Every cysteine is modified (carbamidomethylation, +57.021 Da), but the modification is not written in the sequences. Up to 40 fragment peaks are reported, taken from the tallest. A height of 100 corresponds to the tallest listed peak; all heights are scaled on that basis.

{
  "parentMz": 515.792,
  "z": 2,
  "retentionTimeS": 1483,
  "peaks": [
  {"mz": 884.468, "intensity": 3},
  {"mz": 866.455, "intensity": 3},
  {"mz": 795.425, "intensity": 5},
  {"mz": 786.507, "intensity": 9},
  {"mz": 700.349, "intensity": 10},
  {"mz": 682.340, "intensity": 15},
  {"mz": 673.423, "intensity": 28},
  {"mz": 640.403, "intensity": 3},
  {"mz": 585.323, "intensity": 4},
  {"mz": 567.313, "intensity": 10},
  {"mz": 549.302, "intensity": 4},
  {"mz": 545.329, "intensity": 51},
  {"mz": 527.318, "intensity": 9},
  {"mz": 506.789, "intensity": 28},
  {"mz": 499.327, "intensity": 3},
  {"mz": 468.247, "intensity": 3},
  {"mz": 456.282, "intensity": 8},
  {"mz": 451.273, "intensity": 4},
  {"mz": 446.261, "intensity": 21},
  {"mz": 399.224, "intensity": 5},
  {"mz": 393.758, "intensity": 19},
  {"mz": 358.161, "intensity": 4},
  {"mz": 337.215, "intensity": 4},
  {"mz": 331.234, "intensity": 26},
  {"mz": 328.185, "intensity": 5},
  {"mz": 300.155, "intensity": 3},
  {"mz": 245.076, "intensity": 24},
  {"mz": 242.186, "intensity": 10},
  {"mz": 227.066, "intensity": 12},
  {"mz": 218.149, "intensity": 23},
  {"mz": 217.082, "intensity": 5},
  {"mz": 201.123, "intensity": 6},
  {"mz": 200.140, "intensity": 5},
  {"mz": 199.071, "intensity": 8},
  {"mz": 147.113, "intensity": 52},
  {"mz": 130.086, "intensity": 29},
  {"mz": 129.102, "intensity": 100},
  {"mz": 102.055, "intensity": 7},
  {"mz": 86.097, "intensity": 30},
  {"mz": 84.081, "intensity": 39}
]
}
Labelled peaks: 147.113 (y1), 218.149 (y2), 331.234 (y3), 446.261 (y4), 545.329 (y5), 673.423 (y6), 337.215 (y6++), 786.507 (y7), 393.758 (y7++), 451.273 (y8++), 245.076 (b2), 358.161 (b3), 585.323 (b5), 700.349 (b6), 884.468 (b8), 129.102 (y1-H2O), 130.086 (y1-NH3), 200.140 (y2-H2O), 201.123 (y2-NH3), 527.318 (y5-H2O), 227.066 (b2-H2O), 468.247 (b4-H2O), 567.313 (b5-H2O), 682.340 (b6-H2O), 795.425 (b7-H2O), 866.455 (b8-H2O), 102.055 (a1), 217.082 (a2), 506.789 (parent-H2O++), 242.186 (int. LK), 300.155 (int. DLA), 328.185 (int. VDL), 399.224 (int. VDLA), 456.282 (int. DLKV), 84.081 (Imm-K-NH3), 86.097 (Imm-L/I)
Likeliest peptide: EDLKVDLAK
Confidence in the match: very high
Molecular formula: C45H79N11O16; Backbone bonds with an ion: 8 of 8; Protein match: G domain-containing protein (SMACR_06945, A0A8S8ZGE2); Protein positions: 286-294

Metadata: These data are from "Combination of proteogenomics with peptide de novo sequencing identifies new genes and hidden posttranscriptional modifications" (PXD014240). The sample material stems from Sordaria macrospora. Sample conditions: strain: R19027 (wild type); genotype: wild type; genome: PRJNA391581; material: mycelium; time: 7 days; medium: BMM liquid medium; method: trypsin digestion, pH 8. Proteolytic enzyme: trypsin.